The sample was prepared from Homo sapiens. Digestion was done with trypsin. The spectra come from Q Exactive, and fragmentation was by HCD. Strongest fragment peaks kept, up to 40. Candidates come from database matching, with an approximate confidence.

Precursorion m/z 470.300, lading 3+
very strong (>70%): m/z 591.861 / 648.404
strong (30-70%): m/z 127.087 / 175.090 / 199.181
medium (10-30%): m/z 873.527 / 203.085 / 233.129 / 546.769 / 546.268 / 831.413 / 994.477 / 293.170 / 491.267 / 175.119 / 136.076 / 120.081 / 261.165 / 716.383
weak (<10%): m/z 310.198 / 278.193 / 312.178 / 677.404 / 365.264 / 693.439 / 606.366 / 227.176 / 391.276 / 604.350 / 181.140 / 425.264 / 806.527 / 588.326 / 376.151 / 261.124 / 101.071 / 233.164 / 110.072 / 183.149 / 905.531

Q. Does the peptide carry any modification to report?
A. Yep: a heavy SILAC label on R4 and a heavy SILAC label on R12.

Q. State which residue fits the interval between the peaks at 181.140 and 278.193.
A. Peak-to-peak difference 97.053; matches proline (P), residue mass 97.053.

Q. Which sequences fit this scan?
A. ILFR[Label:13C(6)]PVASQLPR[Label:13C(6)] (99%)

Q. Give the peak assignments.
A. immonium Q (101.07), immonium F (120.08), y1+ (181.14), a2+ (199.18), b2+ (227.18), y2-NH3+ (261.17), y2+ (278.19), int FR[Label:13C(6)] (310.20), y3+ (391.28), y10++ (591.86), y5+ (606.37), y11++ (648.40), y6+ (677.40), y8+ (873.53)

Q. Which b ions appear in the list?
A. b2.

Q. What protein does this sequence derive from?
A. Prohibitin 1 (PHB1, P35232), residues 94 to 105.

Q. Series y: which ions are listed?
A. y1, y2, y3, y5, y6, y8, y10 and y11.